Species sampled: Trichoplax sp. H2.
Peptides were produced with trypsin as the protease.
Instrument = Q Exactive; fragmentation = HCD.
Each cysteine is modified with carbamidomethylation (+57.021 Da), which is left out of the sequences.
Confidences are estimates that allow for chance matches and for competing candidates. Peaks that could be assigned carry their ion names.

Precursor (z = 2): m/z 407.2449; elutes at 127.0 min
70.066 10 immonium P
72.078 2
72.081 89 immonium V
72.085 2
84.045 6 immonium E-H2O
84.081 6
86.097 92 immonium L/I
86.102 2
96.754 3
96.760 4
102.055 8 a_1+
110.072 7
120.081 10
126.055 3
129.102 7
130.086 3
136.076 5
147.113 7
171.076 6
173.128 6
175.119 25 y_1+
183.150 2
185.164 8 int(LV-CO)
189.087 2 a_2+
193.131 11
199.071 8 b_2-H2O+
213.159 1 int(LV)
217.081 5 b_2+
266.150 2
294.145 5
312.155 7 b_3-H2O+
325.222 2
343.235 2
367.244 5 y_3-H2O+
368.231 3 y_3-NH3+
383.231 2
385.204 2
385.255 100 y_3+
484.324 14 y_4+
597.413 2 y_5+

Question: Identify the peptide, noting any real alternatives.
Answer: ESLVPLR (90%)

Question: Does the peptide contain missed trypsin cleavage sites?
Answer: There are none.